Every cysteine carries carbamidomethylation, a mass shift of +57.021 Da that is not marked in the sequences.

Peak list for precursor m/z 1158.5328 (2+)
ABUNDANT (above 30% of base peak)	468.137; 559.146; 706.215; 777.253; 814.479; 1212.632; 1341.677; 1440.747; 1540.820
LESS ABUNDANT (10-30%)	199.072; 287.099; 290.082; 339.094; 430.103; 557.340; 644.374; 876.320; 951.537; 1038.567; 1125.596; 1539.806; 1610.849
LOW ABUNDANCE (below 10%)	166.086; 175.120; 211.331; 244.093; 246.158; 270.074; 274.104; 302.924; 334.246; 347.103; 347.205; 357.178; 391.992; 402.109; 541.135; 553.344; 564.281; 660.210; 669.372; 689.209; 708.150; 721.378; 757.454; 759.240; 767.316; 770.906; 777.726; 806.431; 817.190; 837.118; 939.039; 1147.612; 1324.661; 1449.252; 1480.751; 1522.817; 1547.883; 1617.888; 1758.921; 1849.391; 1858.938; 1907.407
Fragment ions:
559.146 → b5
1440.747 → y14
1341.677 → y13
706.215 → b6
1212.632 → y12
777.253 → b7
814.479 → y8
644.374 → y6
430.103 → b4
1610.849 → y16
557.340 → y5
1038.567 → y10
951.537 → y9
1539.806 → y15
1125.596 → y11
876.320 → b8
290.082 → internal-CE
175.120 → y1
1324.661 → y13-NH3
757.454 → y7
541.135 → b5-H2O
759.240 → b7-H2O
347.205 → y3
270.074 → b3
402.109 → a4
347.103 → internal-GCE
246.158 → y2
Candidate: DN[Ammonia-loss]GCEFAVVESSSHGLSPLTAR (confidence 0.70)
Observed mass: 2315.051 Da

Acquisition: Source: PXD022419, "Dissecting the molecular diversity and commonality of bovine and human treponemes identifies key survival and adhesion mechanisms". Sample details: organism: Treponema phagedenis; material: cell pellet. Cleaved with trypsin. Measured on Q Exactive.